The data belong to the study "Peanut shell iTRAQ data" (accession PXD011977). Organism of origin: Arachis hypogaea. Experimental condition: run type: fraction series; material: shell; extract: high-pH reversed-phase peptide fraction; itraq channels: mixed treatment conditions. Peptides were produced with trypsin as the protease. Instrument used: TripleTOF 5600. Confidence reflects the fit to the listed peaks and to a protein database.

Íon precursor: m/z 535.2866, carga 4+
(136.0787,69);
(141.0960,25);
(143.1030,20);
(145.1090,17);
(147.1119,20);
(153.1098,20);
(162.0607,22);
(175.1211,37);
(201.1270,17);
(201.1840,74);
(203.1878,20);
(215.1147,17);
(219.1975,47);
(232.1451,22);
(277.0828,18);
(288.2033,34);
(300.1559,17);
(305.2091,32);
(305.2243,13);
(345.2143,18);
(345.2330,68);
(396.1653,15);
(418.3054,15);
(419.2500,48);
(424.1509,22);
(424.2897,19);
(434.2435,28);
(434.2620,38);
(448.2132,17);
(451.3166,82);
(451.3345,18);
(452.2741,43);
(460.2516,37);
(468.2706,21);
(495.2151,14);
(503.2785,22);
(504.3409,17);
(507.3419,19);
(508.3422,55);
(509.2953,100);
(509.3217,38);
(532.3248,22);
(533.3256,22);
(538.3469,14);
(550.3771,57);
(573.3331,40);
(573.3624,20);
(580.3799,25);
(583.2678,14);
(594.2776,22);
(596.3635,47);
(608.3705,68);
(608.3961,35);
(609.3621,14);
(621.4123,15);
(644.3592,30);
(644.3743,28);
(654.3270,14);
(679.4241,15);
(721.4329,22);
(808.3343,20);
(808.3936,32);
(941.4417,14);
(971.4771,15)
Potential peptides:
  (itraq8)-EC(cam)VDYVGNYLLGK(itraq8) (prob. 90%)
Modifications: an iTRAQ 8-plex tag on the N-terminus, carbamidomethylation on C2 and an iTRAQ 8-plex tag on K13
Calculated monoisotopic mass: 2137.1339 Da
Error: -7.8 ppm
Matched intensity: 13%
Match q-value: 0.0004
Order taken from the database: V3-D4, Y5-L10
Annotated peaks:
m/z 451.3166: y1
m/z 508.3422: y2
m/z 434.2620: b1
m/z 808.3936: b4
m/z 594.2776: b2
m/z 621.4123: y3